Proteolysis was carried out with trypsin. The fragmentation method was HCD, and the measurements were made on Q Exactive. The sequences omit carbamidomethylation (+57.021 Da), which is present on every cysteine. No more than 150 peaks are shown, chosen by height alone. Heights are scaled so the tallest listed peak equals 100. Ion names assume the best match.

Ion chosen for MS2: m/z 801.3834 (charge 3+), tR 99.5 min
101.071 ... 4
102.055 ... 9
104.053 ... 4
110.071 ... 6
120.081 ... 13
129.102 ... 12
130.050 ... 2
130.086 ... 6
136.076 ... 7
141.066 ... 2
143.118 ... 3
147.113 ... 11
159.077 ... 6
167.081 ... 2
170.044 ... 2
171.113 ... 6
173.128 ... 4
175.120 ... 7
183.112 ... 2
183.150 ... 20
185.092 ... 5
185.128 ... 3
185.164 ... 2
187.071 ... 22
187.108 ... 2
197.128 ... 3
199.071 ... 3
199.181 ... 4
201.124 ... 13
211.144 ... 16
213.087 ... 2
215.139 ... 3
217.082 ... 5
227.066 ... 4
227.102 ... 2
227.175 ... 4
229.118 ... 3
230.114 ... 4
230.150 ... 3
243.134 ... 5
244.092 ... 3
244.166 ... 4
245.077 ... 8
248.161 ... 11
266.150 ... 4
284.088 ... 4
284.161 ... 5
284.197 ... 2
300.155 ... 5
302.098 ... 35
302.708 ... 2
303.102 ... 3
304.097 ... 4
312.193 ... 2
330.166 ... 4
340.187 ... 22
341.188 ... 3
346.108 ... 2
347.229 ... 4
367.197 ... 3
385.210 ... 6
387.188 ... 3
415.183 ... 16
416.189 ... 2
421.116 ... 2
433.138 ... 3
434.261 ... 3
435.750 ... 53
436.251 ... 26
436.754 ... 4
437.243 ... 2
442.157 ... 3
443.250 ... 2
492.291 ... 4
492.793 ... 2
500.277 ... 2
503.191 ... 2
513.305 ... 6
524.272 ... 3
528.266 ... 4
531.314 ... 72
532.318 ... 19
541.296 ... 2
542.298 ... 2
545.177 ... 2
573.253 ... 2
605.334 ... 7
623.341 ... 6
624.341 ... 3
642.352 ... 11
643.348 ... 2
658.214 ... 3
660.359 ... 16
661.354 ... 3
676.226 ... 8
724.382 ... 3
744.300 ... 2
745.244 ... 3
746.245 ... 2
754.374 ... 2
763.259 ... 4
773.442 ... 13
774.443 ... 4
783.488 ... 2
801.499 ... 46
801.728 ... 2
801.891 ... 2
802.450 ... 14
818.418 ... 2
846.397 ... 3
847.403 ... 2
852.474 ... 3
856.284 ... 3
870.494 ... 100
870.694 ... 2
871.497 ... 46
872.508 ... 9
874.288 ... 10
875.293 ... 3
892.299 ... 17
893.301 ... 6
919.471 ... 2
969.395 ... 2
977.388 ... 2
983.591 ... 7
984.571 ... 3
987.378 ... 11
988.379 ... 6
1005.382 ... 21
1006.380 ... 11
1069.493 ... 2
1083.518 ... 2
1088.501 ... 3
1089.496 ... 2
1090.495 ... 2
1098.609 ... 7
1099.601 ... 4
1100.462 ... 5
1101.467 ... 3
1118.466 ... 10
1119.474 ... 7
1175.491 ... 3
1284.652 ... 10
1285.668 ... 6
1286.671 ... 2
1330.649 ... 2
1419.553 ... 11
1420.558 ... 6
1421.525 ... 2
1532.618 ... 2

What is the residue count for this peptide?
Residues: 23.

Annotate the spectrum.
y(1)	147.113
y(2)	248.161
y(3)	347.229
y(4)	434.261
y(5)	531.314
y(6)	660.359
y(7)	773.442
y(8)	870.494
y(8)^2+	435.750
y(9)^2+	492.291
y(10)	1098.609
b(3)	304.097
b(4)	433.138
b(7)	676.226
b(8)	763.259
b(9)	892.299
b(10)	1005.382
b(11)	1118.466
b(12)	1175.491
b(14)	1419.553
y(1)-H2O	129.102
y(1)-NH3	130.086
y(2)-H2O	230.150
y(5)-H2O	513.305
y(6)-H2O	642.352
y(8)-H2O	852.474
y(10)-NH3^2+	541.296
y(17)-H2O^2+	919.471
b(7)-H2O	658.214
b(8)-H2O	745.244
b(9)-H2O	874.288
b(10)-H2O	987.378
b(11)-H2O	1100.462
a(10)	977.388
internal LG-CO	143.118
internal EG-CO	159.077
internal PS-H2O	167.081
internal LG	171.113
internal VT-CO	173.128
internal VT-H2O	183.112
internal LP-CO	183.150
internal PS	185.092
internal EG	187.071
internal SV	187.108
internal ES-H2O	199.071
internal LL-CO	199.181
internal VT	201.124
internal LP	211.144
internal EL-CO	215.139
internal ES	217.082
internal DE-H2O	227.066
internal EP	227.102
internal LL	227.175
internal DL	229.118
internal EL	243.134
internal EGG	244.092
internal DE	245.077
internal PSV-H2O	266.150
internal GDE-H2O	284.088
internal PSV	284.161
internal LLG	284.197
internal LGE	300.155
internal GDE	302.098
internal SEL	330.166
internal PLE	340.187
internal PSVT	385.210
internal LGED	415.183
internal PLEP	437.243
internal SELL	443.250
internal PLEPS	524.272
internal PLEPSV	623.341
E immonium	102.055
M immonium	104.053
internal GDE iso1	303.102
internal PLE iso1	341.188
internal LGED iso1	416.189
y(8)^2+ iso1	436.251
y(8)^2+ iso2	436.754
y(9)^2+ iso1	492.793
y(5) iso1	532.318
internal PLEPSV iso1	624.341
b(8)-H2O iso1	746.245
y(7) iso1	774.443
y(8) iso1	871.497
y(8) iso2	872.508
b(9)-H2O iso1	875.293
b(9) iso1	893.301
b(10)-H2O iso1	988.379
b(10) iso1	1006.380
b(11)-H2O iso1	1101.467
b(11) iso1	1119.474
b(14) iso1	1420.558

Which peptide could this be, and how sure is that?
#1 MGDEGGESELLGEDLPLEPSVTK (prob. 0.99)

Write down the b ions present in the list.
b3, b4, b7, b8, b9, b10, b11, b12 and b14.

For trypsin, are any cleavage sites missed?
No site was missed.